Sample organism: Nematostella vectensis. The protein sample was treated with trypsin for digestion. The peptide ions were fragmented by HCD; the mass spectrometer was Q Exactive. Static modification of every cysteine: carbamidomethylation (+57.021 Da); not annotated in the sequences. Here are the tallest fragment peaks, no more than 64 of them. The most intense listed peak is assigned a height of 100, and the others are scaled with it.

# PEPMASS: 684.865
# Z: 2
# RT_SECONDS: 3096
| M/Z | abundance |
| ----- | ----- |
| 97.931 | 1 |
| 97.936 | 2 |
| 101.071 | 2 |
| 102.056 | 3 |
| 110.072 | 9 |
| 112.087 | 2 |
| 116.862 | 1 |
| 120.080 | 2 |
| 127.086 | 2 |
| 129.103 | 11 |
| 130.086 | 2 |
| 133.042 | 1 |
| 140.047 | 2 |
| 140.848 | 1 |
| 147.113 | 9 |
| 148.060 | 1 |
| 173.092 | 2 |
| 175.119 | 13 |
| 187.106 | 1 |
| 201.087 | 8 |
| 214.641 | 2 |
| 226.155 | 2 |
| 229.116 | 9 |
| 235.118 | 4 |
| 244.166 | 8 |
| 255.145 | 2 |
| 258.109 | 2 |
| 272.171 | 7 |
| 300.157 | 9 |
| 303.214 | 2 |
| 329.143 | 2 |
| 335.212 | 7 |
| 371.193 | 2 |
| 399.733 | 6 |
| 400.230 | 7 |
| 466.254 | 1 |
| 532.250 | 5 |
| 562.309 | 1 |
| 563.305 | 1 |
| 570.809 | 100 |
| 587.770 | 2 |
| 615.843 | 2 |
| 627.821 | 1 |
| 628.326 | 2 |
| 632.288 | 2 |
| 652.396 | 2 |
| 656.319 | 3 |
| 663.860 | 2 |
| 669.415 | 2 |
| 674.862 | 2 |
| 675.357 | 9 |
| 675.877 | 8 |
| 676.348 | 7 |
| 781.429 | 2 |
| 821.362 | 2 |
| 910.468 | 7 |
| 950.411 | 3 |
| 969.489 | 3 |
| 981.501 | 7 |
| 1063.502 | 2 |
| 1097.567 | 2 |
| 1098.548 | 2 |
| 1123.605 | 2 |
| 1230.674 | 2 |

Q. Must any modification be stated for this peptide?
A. None to report.

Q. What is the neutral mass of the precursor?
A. The m/z less the proton mass (1.00728), all multiplied by 2, is 1367.715 Da.

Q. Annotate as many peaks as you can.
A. y1 +R 175.119; y2 +P 272.171; y3 +Q 400.230; y5 +LR 669.415; y6++ +E 399.733; y10++ 570.809; y11++ +D 628.326; b2 +ID 229.116; b3 +A 300.157; b4 +A 371.193; b10 1097.567; y2-NH3 255.145; y5-NH3 652.396; y6-NH3 781.429; y7-NH3 910.468; y8-NH3 981.501; prec-NH3++ 676.348; internal AE-CO 173.092; internal AE 201.087; internal DAA 258.109; internal DAAA 329.143; immonium Q 101.071; immonium E 102.056; immonium R-NH3 112.087

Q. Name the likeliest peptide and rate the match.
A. IDAAAEELRQPR
Reliability: very strong
Competing matches: nothing close

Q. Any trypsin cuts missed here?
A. The number of missed sites is 1: after R9.

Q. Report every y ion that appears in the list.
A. y1, y2, y3, y5, y6, y10 and y11.

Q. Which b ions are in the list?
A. b2, b3, b4 and b10.